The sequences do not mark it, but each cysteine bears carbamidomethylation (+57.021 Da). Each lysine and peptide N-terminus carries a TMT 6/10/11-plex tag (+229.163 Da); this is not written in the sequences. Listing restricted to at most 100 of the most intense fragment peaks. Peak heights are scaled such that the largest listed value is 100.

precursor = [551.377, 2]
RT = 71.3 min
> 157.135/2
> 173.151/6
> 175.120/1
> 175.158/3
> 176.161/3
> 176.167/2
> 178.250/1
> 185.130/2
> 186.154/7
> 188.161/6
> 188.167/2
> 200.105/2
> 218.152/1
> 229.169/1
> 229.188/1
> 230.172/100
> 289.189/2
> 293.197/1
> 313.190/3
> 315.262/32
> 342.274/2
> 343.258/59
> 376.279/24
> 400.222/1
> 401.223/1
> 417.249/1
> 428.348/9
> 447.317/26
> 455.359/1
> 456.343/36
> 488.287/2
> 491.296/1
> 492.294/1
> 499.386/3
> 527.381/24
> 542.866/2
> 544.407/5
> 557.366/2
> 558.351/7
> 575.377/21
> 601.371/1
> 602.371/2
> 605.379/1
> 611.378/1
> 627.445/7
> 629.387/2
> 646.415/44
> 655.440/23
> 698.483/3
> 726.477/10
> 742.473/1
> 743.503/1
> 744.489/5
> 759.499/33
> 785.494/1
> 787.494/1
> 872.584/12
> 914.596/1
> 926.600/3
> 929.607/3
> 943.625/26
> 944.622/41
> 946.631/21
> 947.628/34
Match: LLAAGAK (confidence 0.65); else ILAAGAK (confidence 0.35)
The sequence fits with Ile and with Leu.
Fragment assignments, taking the likeliest candidate:
ion	m/z
internal-LA-CO	157.135
internal-LA	185.130
internal-AAG	200.105
whole tag	230.172
internal-LAAG	313.190
a1	315.262
b1	343.258
y1	376.279
a2	428.348
y2	447.317
b2	456.343
a3	499.386
b3	527.381
p-NH3++	542.866
y4-H2O	557.366
y4-NH3	558.351
y4	575.377
a5	627.445
y5-NH3	629.387
y5	646.415
b5	655.440
a6	698.483
b6	726.477
y6-NH3	742.473
y6	759.499

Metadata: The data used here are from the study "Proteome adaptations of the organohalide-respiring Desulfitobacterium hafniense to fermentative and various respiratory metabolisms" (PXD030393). Sample: Desulfitobacterium hafniense DCB-2. Sample conditions: strain: DCB-2; material: cells; extract: OFF-Gel peptide fraction; fraction: 12. Enzyme used for proteolysis: trypsin. Instrument = Orbitrap Fusion Lumos; fragmentation = HCD.